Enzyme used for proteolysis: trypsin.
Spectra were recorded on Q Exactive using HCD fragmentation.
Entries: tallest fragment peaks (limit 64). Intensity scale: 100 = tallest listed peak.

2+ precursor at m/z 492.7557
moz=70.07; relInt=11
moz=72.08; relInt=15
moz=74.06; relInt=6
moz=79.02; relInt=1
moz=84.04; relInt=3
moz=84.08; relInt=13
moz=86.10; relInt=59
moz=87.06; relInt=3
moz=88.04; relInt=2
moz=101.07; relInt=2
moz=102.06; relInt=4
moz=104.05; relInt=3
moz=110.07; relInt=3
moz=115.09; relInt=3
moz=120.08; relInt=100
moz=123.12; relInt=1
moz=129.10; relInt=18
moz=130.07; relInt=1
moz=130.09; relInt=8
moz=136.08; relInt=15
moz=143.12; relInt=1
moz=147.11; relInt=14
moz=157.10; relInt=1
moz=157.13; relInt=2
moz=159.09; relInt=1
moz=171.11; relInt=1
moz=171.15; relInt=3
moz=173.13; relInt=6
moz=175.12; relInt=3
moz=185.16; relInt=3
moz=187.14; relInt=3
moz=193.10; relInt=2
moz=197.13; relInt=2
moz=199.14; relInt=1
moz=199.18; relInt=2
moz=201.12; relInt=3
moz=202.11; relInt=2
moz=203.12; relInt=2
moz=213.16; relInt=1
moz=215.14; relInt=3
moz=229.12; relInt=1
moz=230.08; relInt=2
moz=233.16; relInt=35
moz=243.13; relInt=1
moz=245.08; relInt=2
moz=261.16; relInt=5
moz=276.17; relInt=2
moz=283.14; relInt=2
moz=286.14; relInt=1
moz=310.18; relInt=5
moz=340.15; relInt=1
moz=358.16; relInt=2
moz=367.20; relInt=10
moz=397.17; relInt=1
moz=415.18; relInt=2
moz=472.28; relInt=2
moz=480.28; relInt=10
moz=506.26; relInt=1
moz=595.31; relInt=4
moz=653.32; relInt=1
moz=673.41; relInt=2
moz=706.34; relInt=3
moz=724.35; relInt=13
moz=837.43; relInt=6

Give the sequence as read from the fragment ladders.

Precursor neutral mass is 983.497 Da (m/z 492.7557, charge state 2+).

y ladder, starting at 19.018 for water plus a proton, read from the C-terminus:
y1 147.11: +128.09 = K
y2 310.18: +163.07 = Y
y3 367.20: +57.02 = G
y4 480.28: +113.08 = L/I
y5 595.31: +115.03 = D
y6 724.35: +129.04 = E
y7 837.43: +113.08 = L/I
From the final y ion to the whole peptide (MH+): 147.07 = F

With a calculated mass of 983.496 Da, FLEDIGYK is the matched peptide. Caveat: nothing in these steps tells L from I.

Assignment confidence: 99%
Peak identities: immonium E-H2O = 84.04 | immonium K-NH3 = 84.08 | immonium L/I = 86.10 | immonium D = 88.04 | immonium E = 102.06 | immonium F = 120.08 | y1-H2O = 129.10 | y1-NH3 = 130.09 | immonium Y = 136.08 | int IG-CO = 143.12 | y1 = 147.11 | int IG = 171.11 | int DI-CO = 201.12 | int LE-CO = 215.14 | int DI = 229.12 | a2 = 233.16 | int LE = 243.13 | int ED = 245.08 | b2 = 261.16 | int DIG = 286.14 | y2 = 310.18 | int LED-H2O = 340.15 | int LED = 358.16 | y3 = 367.20 | int EDIG = 415.18 | y4 = 480.28 | y5 = 595.31 | y6-H2O = 706.34 | y6 = 724.35 | y7 = 837.43